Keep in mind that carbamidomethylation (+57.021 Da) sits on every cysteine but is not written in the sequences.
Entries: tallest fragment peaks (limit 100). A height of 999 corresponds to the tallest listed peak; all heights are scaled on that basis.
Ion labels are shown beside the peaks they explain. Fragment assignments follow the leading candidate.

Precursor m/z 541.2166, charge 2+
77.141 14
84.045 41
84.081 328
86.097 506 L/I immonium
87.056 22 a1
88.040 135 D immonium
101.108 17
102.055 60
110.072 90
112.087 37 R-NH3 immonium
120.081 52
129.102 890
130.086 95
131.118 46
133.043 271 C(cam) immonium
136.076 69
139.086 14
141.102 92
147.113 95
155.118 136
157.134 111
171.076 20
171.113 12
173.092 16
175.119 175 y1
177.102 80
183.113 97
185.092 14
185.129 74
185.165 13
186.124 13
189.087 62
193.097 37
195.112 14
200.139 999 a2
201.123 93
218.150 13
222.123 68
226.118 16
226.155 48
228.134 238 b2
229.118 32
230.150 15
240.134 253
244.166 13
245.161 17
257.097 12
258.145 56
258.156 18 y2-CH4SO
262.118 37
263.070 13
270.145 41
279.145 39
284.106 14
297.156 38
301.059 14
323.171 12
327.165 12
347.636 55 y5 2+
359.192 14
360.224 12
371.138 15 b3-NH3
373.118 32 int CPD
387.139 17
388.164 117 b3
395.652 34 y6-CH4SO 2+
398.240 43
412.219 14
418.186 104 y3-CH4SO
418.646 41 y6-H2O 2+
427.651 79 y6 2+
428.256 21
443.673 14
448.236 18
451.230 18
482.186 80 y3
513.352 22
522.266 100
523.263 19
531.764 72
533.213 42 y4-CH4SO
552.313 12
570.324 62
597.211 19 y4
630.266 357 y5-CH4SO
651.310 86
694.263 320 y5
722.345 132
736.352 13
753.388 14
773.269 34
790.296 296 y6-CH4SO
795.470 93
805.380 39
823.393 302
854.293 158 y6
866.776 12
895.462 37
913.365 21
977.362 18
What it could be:
  NICPDCM[Oxidation]R	99%
Mods: oxidation on M7
Mass error: +3.3 ppm
Explained intensity: 47%
Cleavages seen: 5 of 7
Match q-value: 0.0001
Protein match: Transcriptional regulator, AbrB family (Cthe_2100, A3DH78)
Organism: Acetivibrio thermocellus

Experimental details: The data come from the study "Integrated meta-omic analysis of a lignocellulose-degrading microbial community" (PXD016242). Recorded for this sample: organism: SEM1b microbial consortium (Ruminiclostridium thermocellum, Coprothermobacter proteolyticus, Methanothermobacter thermautotrophicus and others); material: cells from culture; medium: spruce cellulose medium; time: 23 h. The sample was digested using trypsin. Instrument: Q Exactive, HCD.